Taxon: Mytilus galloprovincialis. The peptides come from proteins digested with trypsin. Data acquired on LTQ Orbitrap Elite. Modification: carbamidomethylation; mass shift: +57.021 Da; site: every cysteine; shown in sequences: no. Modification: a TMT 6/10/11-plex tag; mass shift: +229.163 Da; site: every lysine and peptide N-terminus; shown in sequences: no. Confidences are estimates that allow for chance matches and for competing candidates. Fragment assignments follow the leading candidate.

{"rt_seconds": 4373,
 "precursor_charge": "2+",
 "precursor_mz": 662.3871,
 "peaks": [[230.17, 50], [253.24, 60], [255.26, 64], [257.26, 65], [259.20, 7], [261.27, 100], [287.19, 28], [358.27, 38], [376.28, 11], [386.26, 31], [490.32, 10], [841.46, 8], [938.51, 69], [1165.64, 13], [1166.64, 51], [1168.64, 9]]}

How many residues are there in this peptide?
The peptide has 8 residues.

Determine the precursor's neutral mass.
Multiplying (m/z − 1.00728) by 2 gives a neutral mass of 1322.760 Da.

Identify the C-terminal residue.
Lysine, K.

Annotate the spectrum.
376.28 -> y1; 490.32 -> y2; 841.46 -> y5; 938.51 -> y6; 287.19 -> b1; 386.26 -> b2; 259.20 -> a1; 358.27 -> a2; 230.17 -> cleaved tag

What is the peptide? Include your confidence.
GVPSTYNK
Confidence: 0.99
Could also be: none in contention

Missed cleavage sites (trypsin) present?
None.

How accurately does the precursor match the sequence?
The theoretical value, m/z 662.3873, yields a relative error of -0.3 ppm.

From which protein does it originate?
Argininosuccinate lyase (MGAL_10B042487, A0A8B6D9X9), residues 263 to 270.